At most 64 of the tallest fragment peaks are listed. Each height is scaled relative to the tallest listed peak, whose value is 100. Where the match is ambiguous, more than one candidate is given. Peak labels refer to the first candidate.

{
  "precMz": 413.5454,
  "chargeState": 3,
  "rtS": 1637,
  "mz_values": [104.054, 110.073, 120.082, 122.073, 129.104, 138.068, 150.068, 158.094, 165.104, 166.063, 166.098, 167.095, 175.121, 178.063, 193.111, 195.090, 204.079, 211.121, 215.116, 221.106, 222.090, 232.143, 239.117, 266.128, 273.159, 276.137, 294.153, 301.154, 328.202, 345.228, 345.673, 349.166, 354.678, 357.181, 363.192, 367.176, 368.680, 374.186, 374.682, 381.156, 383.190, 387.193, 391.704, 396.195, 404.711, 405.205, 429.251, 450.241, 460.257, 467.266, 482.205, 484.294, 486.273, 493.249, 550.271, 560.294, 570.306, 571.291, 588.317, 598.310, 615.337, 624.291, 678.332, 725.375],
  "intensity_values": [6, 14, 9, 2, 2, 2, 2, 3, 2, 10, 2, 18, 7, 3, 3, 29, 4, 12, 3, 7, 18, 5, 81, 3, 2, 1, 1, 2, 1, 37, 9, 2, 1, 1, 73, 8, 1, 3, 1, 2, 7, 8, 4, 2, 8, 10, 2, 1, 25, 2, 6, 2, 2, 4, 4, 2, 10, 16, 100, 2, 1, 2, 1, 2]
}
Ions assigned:
104.054  Imm-M
129.104  y1-H2O+
294.153  y2+
429.251  y4-CH4SO+
467.266  b4-NH3+
484.294  b4+
493.249  y4+
560.294  y5-CH4SO+
598.310  b5-NH3+
615.337  b5+
624.291  y5+
Best candidate: KLNQMMAQM[+15.9949]K (confidence 90%)
Mods: oxidation on M9 | Monoisotopic mass: 1237.5981 Da | Bonds covered: 4 of 9 | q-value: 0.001 | Neutral mass: 1237.614 Da | Residues whose order the peaks leave open: K1-Q4, A7-Q8, M9-K10

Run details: The sample: material: bacterial cells; medium: meat simulation medium; time: exponential growth phase. Digested with trypsin. Fragmentation was carried out by HCD, with Q Exactive HF-X as the instrument.